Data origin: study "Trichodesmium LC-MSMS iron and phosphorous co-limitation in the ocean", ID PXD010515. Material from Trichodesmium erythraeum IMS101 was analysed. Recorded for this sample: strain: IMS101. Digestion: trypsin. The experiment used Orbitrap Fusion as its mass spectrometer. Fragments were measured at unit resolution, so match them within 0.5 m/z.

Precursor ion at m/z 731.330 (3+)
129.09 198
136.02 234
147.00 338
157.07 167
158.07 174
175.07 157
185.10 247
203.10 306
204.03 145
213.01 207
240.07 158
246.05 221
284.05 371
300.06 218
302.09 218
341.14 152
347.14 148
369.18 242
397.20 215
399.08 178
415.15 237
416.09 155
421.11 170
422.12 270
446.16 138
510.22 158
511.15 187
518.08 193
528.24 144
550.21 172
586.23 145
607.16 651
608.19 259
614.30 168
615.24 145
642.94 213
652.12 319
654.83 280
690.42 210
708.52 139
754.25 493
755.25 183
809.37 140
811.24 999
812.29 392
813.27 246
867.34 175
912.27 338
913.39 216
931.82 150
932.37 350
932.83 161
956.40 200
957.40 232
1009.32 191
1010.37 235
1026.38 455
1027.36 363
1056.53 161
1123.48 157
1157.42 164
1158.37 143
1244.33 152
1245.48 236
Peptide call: ETAIIYEQSMNTGFGQSC[Carbamidomethyl]R
Certainty: 99%
Explained intensity: 51% | Bond coverage: 13 of 18 | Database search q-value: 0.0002 | Protein: thiosulfate sulfurtransferase (Tery_4532, Q10W62) | Residues: 92-110 | Species: Trichodesmium erythraeum
Peak assignments:
136.02 → Imm-Y
157.07 → y1-H2O
158.07 → y1-NH3
175.07 → y1
203.10 → a2
213.01 → b2-H2O
284.05 → b3-H2O
302.09 → b3
415.15 → b4
422.12 → y3
510.22 → b5-H2O
528.24 → b5
550.21 → y4
607.16 → y5
608.19 → y5+i
754.25 → y6
755.25 → y6+i
811.24 → y7
812.29 → y7+i
912.27 → y8
913.39 → y8+i
1009.32 → b18(2+) or y9-NH3
1026.38 → y9
1027.36 → y9+i
1157.42 → y10
1158.37 → y10+i
1244.33 → y11